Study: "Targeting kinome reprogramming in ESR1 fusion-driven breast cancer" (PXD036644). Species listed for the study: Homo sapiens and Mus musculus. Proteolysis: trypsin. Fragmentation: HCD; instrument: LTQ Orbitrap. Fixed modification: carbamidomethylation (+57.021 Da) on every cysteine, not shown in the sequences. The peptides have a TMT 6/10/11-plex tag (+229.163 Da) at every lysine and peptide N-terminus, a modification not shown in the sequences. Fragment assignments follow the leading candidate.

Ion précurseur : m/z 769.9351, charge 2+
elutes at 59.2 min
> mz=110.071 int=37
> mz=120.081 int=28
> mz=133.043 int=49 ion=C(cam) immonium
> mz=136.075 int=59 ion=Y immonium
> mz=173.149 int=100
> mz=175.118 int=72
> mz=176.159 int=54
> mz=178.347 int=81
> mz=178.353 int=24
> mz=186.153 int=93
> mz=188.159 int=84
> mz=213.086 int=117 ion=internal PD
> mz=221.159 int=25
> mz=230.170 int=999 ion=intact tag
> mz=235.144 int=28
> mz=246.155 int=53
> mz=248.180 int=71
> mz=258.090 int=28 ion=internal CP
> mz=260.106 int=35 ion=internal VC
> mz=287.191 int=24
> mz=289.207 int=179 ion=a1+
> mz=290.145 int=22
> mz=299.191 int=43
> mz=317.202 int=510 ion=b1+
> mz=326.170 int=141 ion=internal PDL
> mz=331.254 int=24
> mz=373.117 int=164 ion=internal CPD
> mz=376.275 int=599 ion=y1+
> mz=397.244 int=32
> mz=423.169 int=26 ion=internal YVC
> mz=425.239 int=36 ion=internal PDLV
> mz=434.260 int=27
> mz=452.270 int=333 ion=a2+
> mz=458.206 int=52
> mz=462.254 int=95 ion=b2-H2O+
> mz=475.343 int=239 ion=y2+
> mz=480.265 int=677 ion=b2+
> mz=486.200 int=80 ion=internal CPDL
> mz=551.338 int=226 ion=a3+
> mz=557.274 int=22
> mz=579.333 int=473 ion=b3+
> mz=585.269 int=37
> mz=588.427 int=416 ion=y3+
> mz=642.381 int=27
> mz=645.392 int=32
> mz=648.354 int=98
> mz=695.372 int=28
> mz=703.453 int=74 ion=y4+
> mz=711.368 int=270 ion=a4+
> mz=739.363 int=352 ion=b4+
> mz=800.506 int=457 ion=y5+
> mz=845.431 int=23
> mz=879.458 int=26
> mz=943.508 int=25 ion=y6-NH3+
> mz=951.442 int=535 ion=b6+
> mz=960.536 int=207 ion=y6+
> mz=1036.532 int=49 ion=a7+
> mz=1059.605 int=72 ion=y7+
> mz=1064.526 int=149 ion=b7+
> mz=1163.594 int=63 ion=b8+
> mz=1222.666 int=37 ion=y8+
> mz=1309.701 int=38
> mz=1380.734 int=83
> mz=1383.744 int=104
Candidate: SYVCPDLVK (firm, 99%)
PTMs: only the fixed ones | Molecular formula: C64[13C]8H117N13[15N]2O19S | Residues the ladder does not order: none